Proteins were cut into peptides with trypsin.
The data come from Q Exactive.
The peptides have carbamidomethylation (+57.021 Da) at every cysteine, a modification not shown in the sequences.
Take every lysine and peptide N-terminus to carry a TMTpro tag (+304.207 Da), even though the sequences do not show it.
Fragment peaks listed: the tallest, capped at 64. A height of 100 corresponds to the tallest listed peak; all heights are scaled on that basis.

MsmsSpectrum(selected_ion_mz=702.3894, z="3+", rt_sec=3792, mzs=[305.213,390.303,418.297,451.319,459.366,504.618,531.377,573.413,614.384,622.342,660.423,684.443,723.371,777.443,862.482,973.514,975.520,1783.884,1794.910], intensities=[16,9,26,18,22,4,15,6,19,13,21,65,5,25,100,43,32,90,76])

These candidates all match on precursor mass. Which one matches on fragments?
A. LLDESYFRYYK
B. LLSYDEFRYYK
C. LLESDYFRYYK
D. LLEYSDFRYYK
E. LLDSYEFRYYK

Answer: C
Compare the matched b and y ions: 7 for A, 5 for B, 9 for C, 7 for D and 5 for E.

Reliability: 99%
Fragment annotation: {"305.213": "tag ion", "390.303": "a1", "418.297": "b1", "451.319": "y1", "531.377": "b2", "614.384": "y2", "622.342": "y6++", "660.423": "b3", "723.371": "y8++", "777.443": "y3", "862.482": "b5"}